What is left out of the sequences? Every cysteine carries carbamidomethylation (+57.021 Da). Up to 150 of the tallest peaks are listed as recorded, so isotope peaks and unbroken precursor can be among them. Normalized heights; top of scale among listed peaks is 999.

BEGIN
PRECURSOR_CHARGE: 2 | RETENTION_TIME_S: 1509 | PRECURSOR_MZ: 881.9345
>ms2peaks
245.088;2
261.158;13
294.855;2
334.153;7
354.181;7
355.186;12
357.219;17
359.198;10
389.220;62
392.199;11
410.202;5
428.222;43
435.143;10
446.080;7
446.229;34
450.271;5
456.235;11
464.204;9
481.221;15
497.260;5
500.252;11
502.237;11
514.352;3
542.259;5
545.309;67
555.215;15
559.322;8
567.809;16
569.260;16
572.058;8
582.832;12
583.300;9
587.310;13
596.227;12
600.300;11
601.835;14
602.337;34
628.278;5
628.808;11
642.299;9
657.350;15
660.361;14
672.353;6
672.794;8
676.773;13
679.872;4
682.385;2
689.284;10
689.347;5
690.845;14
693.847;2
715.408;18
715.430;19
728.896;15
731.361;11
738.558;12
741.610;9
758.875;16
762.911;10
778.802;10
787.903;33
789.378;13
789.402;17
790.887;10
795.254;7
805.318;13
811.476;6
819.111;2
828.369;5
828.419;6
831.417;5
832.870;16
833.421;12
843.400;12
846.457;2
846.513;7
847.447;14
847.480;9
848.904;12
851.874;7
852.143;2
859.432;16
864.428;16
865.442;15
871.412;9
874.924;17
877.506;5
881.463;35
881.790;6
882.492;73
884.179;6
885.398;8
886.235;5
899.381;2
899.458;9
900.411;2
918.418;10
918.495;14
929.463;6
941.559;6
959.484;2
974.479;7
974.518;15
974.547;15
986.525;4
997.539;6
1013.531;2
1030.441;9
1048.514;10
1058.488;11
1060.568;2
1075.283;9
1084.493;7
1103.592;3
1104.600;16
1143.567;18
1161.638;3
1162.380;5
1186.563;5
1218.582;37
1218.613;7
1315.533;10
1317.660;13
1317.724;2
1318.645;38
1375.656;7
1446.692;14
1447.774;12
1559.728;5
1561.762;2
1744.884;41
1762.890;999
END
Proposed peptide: STKEVDEQMINVQNK
Confidence in the match: 0.50
Runners-up: STKEVDEQMLNVQNK (0.50)
The I/L forms fit the peaks equally well.
Observed mass: 1761.854 Da
What each peak is (top candidate):
y2: 261.158
y3: 389.220
y5: 602.337
y6: 715.408
y7: 846.457
y8: 974.518
y10: 1218.582
y11: 1317.660
y12: 1446.692
y13++: 787.903
b4: 446.229
b5: 545.309
b7: 789.378
b4-H2O: 428.222
b8-NH3: 900.411
b9-H2O: 1030.441
b10-H2O: 1143.567
parent: 1762.890

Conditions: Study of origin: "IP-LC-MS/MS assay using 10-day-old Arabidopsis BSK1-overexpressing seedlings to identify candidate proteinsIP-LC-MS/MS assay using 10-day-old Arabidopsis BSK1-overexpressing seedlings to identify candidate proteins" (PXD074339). Sample origin: Arabidopsis thaliana. Recorded for this sample: material: seedlings; time: 10 days; extract: anti-GFP immunoprecipitation. The digesting enzyme was trypsin. Peptides were fragmented with CID and the spectra were recorded on timsTOF Pro.